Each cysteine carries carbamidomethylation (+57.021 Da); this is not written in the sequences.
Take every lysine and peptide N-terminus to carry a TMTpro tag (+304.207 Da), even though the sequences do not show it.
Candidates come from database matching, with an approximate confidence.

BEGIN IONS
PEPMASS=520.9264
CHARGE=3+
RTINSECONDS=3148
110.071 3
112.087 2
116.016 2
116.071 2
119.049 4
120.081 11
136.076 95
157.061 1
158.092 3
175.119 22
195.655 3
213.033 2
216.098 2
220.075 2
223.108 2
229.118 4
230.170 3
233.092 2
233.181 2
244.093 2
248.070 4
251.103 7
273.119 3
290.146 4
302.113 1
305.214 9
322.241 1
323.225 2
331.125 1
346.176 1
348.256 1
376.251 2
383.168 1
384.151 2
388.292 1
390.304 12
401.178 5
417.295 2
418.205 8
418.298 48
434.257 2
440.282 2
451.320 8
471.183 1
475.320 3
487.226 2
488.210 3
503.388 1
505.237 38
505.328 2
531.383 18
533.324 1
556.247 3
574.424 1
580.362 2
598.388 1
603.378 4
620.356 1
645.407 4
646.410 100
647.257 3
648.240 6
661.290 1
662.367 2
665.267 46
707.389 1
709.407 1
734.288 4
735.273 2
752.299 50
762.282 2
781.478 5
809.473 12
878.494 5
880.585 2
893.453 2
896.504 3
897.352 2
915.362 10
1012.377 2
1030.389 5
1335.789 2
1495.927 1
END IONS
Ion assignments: 175.119 -> y1, 290.146 -> y2, 418.205 -> y3, 505.237 -> y4, 665.267 -> y5, 752.299 -> y6, 915.362 -> y7, 1030.389 -> y8, 418.298 -> b1, 531.383 -> b2, 646.410 -> b3, 809.473 -> b4, 896.504 -> b5, 158.092 -> y1-NH3, 273.119 -> y2-NH3, 401.178 -> y3-NH3, 487.226 -> y4-H2O, 488.210 -> y4-NH3, 647.257 -> y5-H2O, 648.240 -> y5-NH3, 734.288 -> y6-H2O, 735.273 -> y6-NH3, 897.352 -> y7-H2O, 1012.377 -> y8-H2O, 878.494 -> b5-H2O, 390.304 -> a1, 503.388 -> a2, 781.478 -> a4, 216.098 -> internal SQ, 220.075 -> internal SC-CO, 223.108 -> internal YS-CO, 229.118 -> internal LD, 233.092 -> internal YS-H2O, 244.093 -> internal QD, 248.070 -> internal SC, 251.103 -> internal YS, 331.125 -> internal SQD, 112.087 -> R-NH3 immonium, 136.076 -> Y immonium, 305.214 -> cleaved tag
Peptide call: ILDYSCSQDR [0.99]
Elemental formula: C59[13C]7H106N16[15N]2O23S
Calculated mass: 1559.7574 Da
Mass error: -0.0 ppm
Intensity explained: 85%
Backbone bonds with an ion: 9 of 9
Observed mass: 1559.757 Da

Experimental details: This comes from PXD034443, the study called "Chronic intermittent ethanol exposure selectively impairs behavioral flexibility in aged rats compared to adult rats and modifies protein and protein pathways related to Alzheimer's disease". Sample organism: Rattus norvegicus. Conditions of this sample: material: hippocampus; time: aged (70 weeks old at start); tmt mix: ethanol gavage and water gavage rats; fraction: 1. The protein sample was treated with trypsin for digestion. The instrument in this experiment was Q Exactive HF.